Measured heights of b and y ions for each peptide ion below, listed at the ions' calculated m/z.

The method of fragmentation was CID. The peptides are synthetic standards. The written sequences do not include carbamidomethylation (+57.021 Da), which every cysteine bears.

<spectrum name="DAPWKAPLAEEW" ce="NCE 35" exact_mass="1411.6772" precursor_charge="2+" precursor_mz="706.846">
<mz>205.097 284.124 334.140 335.171 440.240 463.182 470.203 472.248 475.758 534.219 540.280 565.287 598.298 604.801 613.814 647.304 649.332 669.336 744.356 766.388 815.393 879.472 943.488 950.509 1079.552 1129.568 1208.595 1226.620 1297.658</mz>
<ab>0.016 0.017 0.027 0.005 0.001 0.023 0.020 0.001 0.002 0.027 0.036 0.001 0.039 0.126 1.000 0.006 0.020 0.134 0.148 0.005 0.095 0.048 0.036 0.092 0.108 0.014 0.125 0.009 0.001</ab>
<annotation>"y1" "b3" "y2" "b6 2+" "b8 2+" "y3" "b4" "y8 2+" "b9 2+" "y4" "b10 2+" "y9 2+" "b5" "b11 2+" "y10 2+" "y5" "y11 2+" "b6" "y6" "b7" "y7" "b8" "y8" "b9" "b10" "y9" "b11" "y10" "y11"</annotation>
</spectrum>

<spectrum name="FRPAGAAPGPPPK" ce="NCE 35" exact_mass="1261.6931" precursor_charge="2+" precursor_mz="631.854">
<mz>244.166 296.676 300.666 304.177 332.195 336.185 341.218 384.711 396.224 401.230 413.222 438.271 461.748 472.267 480.269 495.293 510.275 529.288 558.801 592.345 600.325 663.382 671.362 734.420 768.415 791.441 825.437 862.478 922.489 959.531 1019.542 1115.632 1116.595</mz>
<ab>0.121 0.004 0.003 0.354 0.002 0.021 0.410 0.039 0.002 0.009 0.099 0.433 0.284 0.027 0.085 0.071 0.152 0.030 0.059 0.674 0.224 0.081 0.897 0.030 0.073 0.086 0.899 0.032 0.492 1.000 0.032 0.002 0.015</ab>
<annotation>"y2" "y6 2+" "b6 2+" "b2" "y7 2+" "b7 2+" "y3" "b8 2+" "y9 2+" "b3" "b9 2+" "y4" "b10 2+" "b4" "y11 2+" "y5" "b11 2+" "b5" "b12 2+" "y6" "b6" "y7" "b7" "y8" "b8" "y9" "b9" "y10" "b10" "y11" "b11" "y12" "b12"</annotation>
</spectrum>

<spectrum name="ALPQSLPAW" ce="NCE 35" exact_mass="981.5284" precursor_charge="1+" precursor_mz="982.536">
<mz>282.181 373.187 410.240 486.271 497.272 573.303 610.356 701.362 707.409 778.446 798.414 911.499</mz>
<ab>0.002 0.073 0.015 0.032 0.034 0.009 1.000 0.001 0.015 0.129 0.583 0.004</ab>
<annotation>"b3" "y3" "b4" "y4" "b5" "y5" "b6" "y6" "b7" "b8" "y7" "y8"</annotation>
</spectrum>

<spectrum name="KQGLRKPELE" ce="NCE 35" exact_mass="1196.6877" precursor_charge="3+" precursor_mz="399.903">
<mz>129.084 148.060 214.137 257.161 261.145 292.187 308.171 314.182 356.235 386.222 404.761 427.266 442.764 469.283 471.274 487.240 525.825 535.304 583.367 615.335 711.462 771.436 808.515 884.520 937.558 941.541</mz>
<ab>0.111 0.315 0.004 0.012 0.092 0.020 0.025 0.014 0.043 0.056 0.051 0.011 0.020 0.257 0.121 0.343 1.000 0.747 0.019 0.018 0.002 0.001 0.015 0.002 0.003 0.001</ab>
<annotation>"b2 2+" "y1" "b4 2+" "b2" "y2" "b5 2+" "y5 2+" "b3" "b6 2+" "y6 2+" "b7 2+" "b4" "y7 2+" "b8 2+" "y8 2+" "y4" "b9 2+" "y9 2+" "b5" "y5" "b6" "y6" "b7" "y7" "b8" "y8"</annotation>
</spectrum>

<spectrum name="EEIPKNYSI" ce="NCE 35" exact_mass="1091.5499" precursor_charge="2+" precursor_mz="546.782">
<mz>219.134 259.092 299.166 356.187 361.198 372.177 382.197 417.740 469.229 481.235 482.261 496.240 597.324 624.335 711.367 721.388 834.472 874.430 961.463 963.515</mz>
<ab>0.064 0.088 0.001 0.004 0.278 0.126 0.012 0.057 0.011 0.073 0.041 0.013 0.002 0.054 0.003 1.000 0.062 0.034 0.029 0.004</ab>
<annotation>"y2" "b2" "b5 2+" "b6 2+" "y6 2+" "b3" "y3" "y7 2+" "b4" "b8 2+" "y8 2+" "y4" "b5" "y5" "b6" "y6" "y7" "b7" "b8" "y8"</annotation>
</spectrum>

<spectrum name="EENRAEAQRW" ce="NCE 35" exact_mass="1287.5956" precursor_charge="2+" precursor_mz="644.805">
<mz>205.097 259.092 300.640 345.172 361.198 373.135 400.680 458.741 464.710 489.257 515.763 529.237 542.760 560.294 580.284 600.274 689.337 729.316 760.374 800.353 916.475 928.412 1030.518 1084.513 1159.560</mz>
<ab>0.008 0.005 0.001 0.010 0.031 0.003 0.006 0.034 0.005 0.040 1.000 0.113 0.671 0.319 0.238 0.038 0.082 0.216 0.178 0.058 0.001 0.107 0.001 0.001 0.001</ab>
<annotation>"y1" "b2" "b5 2+" "y5 2+" "y2" "b3" "b7 2+" "y7 2+" "b8 2+" "y3" "y8 2+" "b4" "b9 2+" "y4" "y9 2+" "b5" "y5" "b6" "y6" "b7" "y7" "b8" "y8" "b9" "y9"</annotation>
</spectrum>

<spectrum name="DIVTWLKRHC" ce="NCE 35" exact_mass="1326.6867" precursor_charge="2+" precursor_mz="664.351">
<mz>229.118 316.107 328.187 357.197 429.234 450.237 472.209 500.761 506.801 550.295 575.330 600.303 606.837 615.314 713.388 728.398 856.493 899.467 1000.515 1012.594 1099.583 1149.653 1212.667</mz>
<ab>0.228 0.311 0.126 0.035 0.178 0.232 0.716 0.473 0.030 0.398 1.000 0.850 0.912 0.139 0.862 0.165 0.029 0.587 0.585 0.417 0.119 0.285 0.001</ab>
<annotation>"b2" "y2" "b3" "y5 2+" "b4" "y6 2+" "y3" "y7 2+" "b8 2+" "y8 2+" "b9 2+" "y4" "y9 2+" "b5" "y5" "b6" "b7" "y6" "y7" "b8" "y8" "b9" "y9"</annotation>
</spectrum>

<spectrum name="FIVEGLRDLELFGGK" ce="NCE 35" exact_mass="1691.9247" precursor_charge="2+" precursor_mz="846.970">
<mz>261.156 261.160 360.228 382.221 408.224 408.242 465.756 489.271 517.785 521.308 522.298 546.292 574.327 586.819 602.838 643.361 650.351 659.376 667.359 716.893 716.895 745.406 763.435 773.435 773.917 815.477 878.462 930.504 1034.563 1043.588 1147.647 1172.631 1204.668 1285.715 1333.711 1432.779 1432.783 1489.805 1545.864 1546.826</mz>
<ab>0.240 0.240 0.027 0.002 0.357 0.357 0.003 0.029 0.013 0.393 0.088 0.021 0.012 0.037 0.398 0.024 0.141 0.020 0.139 0.491 0.491 0.032 0.327 0.105 0.105 0.178 0.133 0.468 0.130 0.219 0.053 1.000 0.304 0.726 0.168 0.856 0.856 0.270 0.009 0.192</ab>
<annotation>"y3" "b2" "b3" "y7 2+" "y4" "b7 2+" "b8 2+" "b4" "y9 2+" "y5" "b9 2+" "b5" "y10 2+" "b10 2+" "y11 2+" "b11 2+" "y6" "b6" "y12 2+" "y13 2+" "b12 2+" "b13 2+" "y7" "y14 2+" "b14 2+" "b7" "y8" "b8" "y9" "b9" "y10" "b10" "y11" "b11" "y12" "y13" "b12" "b13" "y14" "b14"</annotation>
</spectrum>

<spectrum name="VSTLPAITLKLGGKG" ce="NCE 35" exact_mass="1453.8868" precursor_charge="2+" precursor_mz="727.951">
<mz>204.134 261.156 288.155 318.177 387.248 401.239 431.261 443.790 479.308 498.292 527.835 559.356 569.329 569.366 584.377 626.387 634.900 672.440 678.417 682.413 690.435 773.488 783.461 886.572 896.545 957.609 1024.640 1054.662 1137.724 1167.746 1194.746 1251.767 1268.794 1355.826</mz>
<ab>0.001 0.005 0.025 0.015 0.002 0.032 0.030 0.006 0.009 0.008 0.303 0.048 0.015 0.015 0.107 0.041 0.126 0.059 0.086 0.031 0.101 0.159 0.006 0.061 0.008 0.049 0.009 1.000 0.032 0.018 0.016 0.011 0.014 0.002</ab>
<annotation>"y2" "y3" "b3" "y4" "y8 2+" "b4" "y5" "y9 2+" "y10 2+" "b5" "y11 2+" "y6" "b6" "b11 2+" "y12 2+" "b13 2+" "y13 2+" "y7" "y14 2+" "b7" "b14 2+" "y8" "b8" "y9" "b9" "y10" "b10" "y11" "b11" "y12" "b12" "b13" "y13" "y14"</annotation>
</spectrum>

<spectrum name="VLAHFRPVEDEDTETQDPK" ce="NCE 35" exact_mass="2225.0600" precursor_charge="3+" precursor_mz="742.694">
<mz>211.132 213.160 244.129 244.166 284.197 359.174 359.193 362.716 411.243 421.256 460.777 467.212 487.251 525.298 568.324 582.812 588.299 589.246 647.333 653.768 703.302 704.846 717.341 724.425 751.828 755.370 818.389 819.892 821.478 829.879 870.415 903.413 920.547 933.416 934.445 971.943 991.958 1007.461 1040.484 1049.589 1062.459 1164.616 1177.485 1293.659 1306.528 1405.597 1408.686 1502.649 1509.733 1638.776</mz>
<ab>0.001 0.005 0.134 0.134 0.006 0.007 0.007 0.005 0.004 0.024 0.008 0.003 0.006 0.031 0.026 0.060 0.038 0.015 0.040 0.005 0.011 0.106 0.025 0.072 0.006 0.017 0.057 0.075 0.005 0.052 0.039 0.189 0.019 0.036 0.065 0.116 1.000 0.227 0.003 0.022 0.041 0.025 0.014 0.007 0.005 0.001 0.015 0.003 0.003 0.004</ab>
<annotation>"b4 2+" "b2" "y4 2+" "y2" "b3" "y6 2+" "y3" "b6 2+" "b7 2+" "b4" "b8 2+" "y8 2+" "y4" "b9 2+" "b5" "b10 2+" "y5" "y10 2+" "b11 2+" "y11 2+" "y12 2+" "b12 2+" "y6" "b6" "y13 2+" "b13 2+" "y7" "b14 2+" "b7" "y14 2+" "b15 2+" "y15 2+" "b8" "y8" "b16 2+" "y16 2+" "b17 2+" "y17 2+" "b18 2+" "b9" "y9" "b10" "y10" "b11" "y11" "y12" "b12" "y13" "b13" "b14"</annotation>
</spectrum>

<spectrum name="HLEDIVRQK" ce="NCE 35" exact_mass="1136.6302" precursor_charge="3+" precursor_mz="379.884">
<mz>138.089 147.113 216.140 248.114 251.150 265.674 275.171 304.656 322.216 354.190 379.730 431.272 432.240 444.251 495.220 496.270 500.793 530.341 608.304 643.425 707.372 758.452 863.473 887.495</mz>
<ab>0.012 0.045 0.008 0.014 0.184 0.051 0.011 0.009 1.000 0.010 0.006 0.182 0.091 0.177 0.633 0.283 0.383 0.156 0.137 0.015 0.003 0.016 0.005 0.001</ab>
<annotation>"y2 2+" "y1" "y3 2+" "b4 2+" "b2" "y4 2+" "y2" "b5 2+" "y5 2+" "b6 2+" "y6 2+" "y3" "b7 2+" "y7 2+" "b4" "b8 2+" "y8 2+" "y4" "b5" "y5" "b6" "y6" "b7" "y7"</annotation>
</spectrum>